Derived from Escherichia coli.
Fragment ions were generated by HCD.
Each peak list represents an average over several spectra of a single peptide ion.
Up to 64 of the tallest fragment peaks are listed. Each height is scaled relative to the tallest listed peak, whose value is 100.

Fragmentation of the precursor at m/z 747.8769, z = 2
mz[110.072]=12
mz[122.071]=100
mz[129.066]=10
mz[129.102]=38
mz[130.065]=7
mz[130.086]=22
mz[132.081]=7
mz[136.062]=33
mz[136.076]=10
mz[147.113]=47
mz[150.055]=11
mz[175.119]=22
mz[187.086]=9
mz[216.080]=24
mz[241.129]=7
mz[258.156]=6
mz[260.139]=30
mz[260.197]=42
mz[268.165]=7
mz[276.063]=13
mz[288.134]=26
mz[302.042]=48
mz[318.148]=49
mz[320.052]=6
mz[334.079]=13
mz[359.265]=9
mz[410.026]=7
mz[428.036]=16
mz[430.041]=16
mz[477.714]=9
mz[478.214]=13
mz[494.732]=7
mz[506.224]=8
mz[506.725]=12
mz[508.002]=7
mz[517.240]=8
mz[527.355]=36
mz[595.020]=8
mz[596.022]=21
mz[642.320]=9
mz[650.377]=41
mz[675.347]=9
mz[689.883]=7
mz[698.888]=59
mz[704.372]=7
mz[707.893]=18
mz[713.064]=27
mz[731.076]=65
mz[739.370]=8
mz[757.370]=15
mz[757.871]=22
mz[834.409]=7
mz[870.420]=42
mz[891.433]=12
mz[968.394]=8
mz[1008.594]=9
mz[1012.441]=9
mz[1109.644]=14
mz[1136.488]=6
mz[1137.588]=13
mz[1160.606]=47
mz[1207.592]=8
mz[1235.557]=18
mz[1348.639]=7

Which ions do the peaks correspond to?
698.888 -> precursor-98^2, 147.113 -> y1, 870.420 -> b8-98, 260.197 -> y2, 129.102 -> y1-18, 527.355 -> y5, 260.139 -> a2, 288.134 -> b2, 130.086 -> y1-17, 1235.557 -> b11, 1109.644 -> y11-98, 1137.588 -> b11-98, 359.265 -> y3, 1008.594 -> y10-98, 968.394 -> b8, 739.370 -> precursor-17^2, 268.165 -> PAV internal, 1348.639 -> b12, 1136.488 -> b10

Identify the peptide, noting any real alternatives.
TWTGQGRT[Phospho]PAVIK
Confidence: 85%
Other candidates: TWT[Phospho]GQGRTPAVIK (prob. 10%)
These differ only in where the modification sits.

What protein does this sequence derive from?
DNA-binding protein H-NS (hns, P0ACF8), residues 108 to 120.

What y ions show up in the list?
y1, y2, y3 and y5.

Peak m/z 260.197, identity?
The annotation at m/z 260.197 is y2, which stands for the last 2 residues (IK), charge 1+.